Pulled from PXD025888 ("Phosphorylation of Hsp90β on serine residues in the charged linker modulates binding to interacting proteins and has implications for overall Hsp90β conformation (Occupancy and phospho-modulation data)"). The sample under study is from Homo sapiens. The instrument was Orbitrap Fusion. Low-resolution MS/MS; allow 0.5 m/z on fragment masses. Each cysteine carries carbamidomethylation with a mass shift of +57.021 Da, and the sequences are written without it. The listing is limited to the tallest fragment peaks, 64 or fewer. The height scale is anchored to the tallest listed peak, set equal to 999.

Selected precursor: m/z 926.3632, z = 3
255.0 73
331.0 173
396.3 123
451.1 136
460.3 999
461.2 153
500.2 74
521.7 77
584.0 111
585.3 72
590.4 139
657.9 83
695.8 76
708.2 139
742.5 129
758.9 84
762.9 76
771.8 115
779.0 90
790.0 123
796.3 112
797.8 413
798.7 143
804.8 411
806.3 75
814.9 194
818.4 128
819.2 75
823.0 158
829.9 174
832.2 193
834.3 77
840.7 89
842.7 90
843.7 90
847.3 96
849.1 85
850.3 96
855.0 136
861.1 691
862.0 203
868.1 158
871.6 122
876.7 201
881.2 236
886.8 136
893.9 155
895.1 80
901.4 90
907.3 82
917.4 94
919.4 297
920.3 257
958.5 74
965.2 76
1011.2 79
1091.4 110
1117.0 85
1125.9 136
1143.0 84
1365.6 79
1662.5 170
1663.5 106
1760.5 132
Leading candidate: unassigned
Neutral mass: 2776.068 Da